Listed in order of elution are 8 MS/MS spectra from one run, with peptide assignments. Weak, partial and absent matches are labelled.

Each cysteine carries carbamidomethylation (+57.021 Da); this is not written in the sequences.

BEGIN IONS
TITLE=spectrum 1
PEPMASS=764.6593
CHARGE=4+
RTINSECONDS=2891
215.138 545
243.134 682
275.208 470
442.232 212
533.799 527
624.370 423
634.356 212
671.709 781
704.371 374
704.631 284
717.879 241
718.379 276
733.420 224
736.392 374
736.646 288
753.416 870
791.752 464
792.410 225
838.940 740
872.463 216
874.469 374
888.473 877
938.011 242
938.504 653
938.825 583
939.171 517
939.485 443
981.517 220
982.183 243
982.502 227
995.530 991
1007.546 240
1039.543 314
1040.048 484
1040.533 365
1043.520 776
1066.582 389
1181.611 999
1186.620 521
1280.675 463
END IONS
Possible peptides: none found

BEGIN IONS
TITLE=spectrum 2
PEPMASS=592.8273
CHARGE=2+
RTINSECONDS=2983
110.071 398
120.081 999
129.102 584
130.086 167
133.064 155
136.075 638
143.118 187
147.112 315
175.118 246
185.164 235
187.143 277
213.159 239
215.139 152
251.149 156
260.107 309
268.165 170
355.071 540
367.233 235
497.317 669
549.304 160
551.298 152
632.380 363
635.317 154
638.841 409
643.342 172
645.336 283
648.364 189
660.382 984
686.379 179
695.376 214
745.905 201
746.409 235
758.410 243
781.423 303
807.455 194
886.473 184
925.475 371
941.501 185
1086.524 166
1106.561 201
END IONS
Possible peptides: unidentified

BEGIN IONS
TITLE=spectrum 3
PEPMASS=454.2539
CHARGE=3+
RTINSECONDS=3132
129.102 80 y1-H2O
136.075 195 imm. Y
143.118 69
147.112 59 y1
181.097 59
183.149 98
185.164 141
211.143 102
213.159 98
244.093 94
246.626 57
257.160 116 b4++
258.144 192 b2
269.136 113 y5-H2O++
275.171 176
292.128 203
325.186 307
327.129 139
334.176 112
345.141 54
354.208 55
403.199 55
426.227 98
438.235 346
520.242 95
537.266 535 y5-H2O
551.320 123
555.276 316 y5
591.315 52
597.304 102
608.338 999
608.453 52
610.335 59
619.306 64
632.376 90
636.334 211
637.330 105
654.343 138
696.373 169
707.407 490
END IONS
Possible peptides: {"KERVHRYTSGK": "45%", "another sequence or form": "55%"}

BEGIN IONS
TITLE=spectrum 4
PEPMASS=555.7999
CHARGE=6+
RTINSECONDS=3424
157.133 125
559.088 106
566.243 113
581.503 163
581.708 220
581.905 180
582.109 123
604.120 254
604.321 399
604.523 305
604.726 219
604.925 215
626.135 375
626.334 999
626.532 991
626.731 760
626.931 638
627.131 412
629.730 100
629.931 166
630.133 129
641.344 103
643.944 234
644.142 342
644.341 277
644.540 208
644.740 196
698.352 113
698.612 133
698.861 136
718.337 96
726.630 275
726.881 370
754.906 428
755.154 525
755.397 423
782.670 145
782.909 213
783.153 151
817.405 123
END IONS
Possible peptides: unknown

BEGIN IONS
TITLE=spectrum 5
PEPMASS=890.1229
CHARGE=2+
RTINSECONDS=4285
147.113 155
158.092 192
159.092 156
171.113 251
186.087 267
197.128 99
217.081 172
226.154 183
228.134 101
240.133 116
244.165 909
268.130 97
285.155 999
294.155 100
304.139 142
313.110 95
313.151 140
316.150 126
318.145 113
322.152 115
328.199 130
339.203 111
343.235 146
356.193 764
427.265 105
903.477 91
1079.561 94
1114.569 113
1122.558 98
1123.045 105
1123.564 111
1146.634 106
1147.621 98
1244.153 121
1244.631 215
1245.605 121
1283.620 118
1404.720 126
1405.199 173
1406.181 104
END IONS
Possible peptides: no peptide assigned

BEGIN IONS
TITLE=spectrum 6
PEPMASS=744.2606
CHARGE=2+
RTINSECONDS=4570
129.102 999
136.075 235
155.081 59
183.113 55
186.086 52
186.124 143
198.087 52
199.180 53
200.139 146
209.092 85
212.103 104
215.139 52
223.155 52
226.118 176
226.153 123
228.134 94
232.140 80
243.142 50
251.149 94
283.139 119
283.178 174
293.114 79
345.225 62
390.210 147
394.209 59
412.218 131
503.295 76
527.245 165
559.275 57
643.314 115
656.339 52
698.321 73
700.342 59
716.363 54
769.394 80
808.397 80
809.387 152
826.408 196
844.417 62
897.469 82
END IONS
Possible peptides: none found

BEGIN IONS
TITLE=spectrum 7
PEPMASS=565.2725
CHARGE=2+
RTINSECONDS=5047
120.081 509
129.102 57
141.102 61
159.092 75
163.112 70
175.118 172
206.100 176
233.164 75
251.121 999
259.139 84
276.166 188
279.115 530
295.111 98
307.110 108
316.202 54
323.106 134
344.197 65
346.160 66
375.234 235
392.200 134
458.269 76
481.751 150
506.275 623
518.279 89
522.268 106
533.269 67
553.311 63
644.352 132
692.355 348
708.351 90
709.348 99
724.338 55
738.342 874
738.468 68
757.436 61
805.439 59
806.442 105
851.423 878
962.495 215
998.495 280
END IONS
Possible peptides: none found

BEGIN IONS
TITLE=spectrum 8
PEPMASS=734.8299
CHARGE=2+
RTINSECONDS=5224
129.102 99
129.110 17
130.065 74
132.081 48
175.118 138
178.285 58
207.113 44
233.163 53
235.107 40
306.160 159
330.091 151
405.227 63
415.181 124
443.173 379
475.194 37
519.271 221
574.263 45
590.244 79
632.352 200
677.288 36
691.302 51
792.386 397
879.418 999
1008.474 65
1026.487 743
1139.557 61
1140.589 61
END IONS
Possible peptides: none found

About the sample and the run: Material from Mus musculus was analysed. Sample details: material: tibialis anterior muscle (pooled); extract: diGly (K-ε-GG) ubiquitin remnant peptide enrichment. Digestion was done with trypsin. Spectra were recorded on Orbitrap Fusion Lumos using HCD fragmentation.